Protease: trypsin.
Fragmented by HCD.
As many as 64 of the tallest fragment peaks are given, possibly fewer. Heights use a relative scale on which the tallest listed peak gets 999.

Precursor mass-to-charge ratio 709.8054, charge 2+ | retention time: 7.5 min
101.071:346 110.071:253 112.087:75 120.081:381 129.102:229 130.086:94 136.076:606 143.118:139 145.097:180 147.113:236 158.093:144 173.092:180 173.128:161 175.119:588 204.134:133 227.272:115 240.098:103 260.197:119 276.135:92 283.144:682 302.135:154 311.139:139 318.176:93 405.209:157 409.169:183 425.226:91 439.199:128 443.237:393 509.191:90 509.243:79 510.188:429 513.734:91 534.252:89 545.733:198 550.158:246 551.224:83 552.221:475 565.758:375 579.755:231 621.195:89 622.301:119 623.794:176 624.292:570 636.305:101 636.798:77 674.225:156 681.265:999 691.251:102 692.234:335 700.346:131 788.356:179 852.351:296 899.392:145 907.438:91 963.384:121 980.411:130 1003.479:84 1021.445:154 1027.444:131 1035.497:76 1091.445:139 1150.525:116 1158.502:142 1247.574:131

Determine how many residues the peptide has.
Number of residues: 12.

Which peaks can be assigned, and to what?
147.113: y1 +K
204.134: y2 +G
318.176: y3 +N
405.209: y4 +S
534.252: y5 +E
852.351: y8 +GNM(+15.99)
980.411: y9 +Q
311.139: b2 +YF
439.199: b3 +Q
129.102: y1-H2O
130.086: y1-NH3
788.356: y8-CH4SO
963.384: y9-NH3
1091.445: y10-NH3
545.733: y10-H2O 2+
283.144: a2
101.071: immonium Q
120.081: immonium F
136.076: immonium Y

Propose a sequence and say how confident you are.
1. YFQQGNM(+15.99)ESNGK (99%)

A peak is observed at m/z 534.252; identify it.
m/z 534.252 = y5; the last 5 residues (ESNGK), charge 1+.